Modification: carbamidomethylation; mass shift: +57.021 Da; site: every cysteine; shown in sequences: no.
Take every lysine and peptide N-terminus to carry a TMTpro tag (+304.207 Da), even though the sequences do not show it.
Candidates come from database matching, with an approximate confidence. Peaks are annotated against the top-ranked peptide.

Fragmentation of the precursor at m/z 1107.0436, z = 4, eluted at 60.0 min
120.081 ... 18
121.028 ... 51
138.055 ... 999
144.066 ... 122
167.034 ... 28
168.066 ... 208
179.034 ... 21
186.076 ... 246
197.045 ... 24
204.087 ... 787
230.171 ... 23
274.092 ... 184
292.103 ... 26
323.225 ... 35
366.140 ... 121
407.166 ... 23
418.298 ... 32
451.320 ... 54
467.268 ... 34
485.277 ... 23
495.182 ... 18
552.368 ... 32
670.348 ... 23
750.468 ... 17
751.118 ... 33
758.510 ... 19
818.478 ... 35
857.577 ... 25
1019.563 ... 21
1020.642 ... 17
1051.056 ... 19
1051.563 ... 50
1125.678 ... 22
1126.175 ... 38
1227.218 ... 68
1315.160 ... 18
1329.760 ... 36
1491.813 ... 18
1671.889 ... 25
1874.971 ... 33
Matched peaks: 451.320 is y1 | 552.368 is y2 | 418.298 is b1 | 758.510 is b4 | 857.577 is b5 | 1020.642 is b6 | 138.055 is ox HexNAc fragment | 144.066 is ox HexNAc fragment | 168.066 is ox HexNAc-2H2O | 186.076 is ox HexNAc-H2O | 204.087 is ox HexNAc | 366.140 is ox HexHexNAc | 818.478 is Y1+++ | 1125.678 is Y0++ | 1227.218 is Y1++ | 1126.175 is Y0++ 13C
Possible peptides:
1) LLQVVYLHSNNITK with an N-glycan of about 2175 Da, composition not settled - fairly high
Observed mass: 4424.145 Da

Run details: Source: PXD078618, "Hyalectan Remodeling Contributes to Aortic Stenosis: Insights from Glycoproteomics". Sampled organism(s): Homo sapiens. Recorded for this sample: material: aortic valve leaflet; extract: guanidine HCl extract, glycopeptide enriched (HILIC-Z); multiplexed groups: control valve, noncalcified and calcified regions of diseased valve, pooled reference. enzyme=trypsin. The measurements used Orbitrap Ascend as the mass spectrometer and HCD for fragmentation.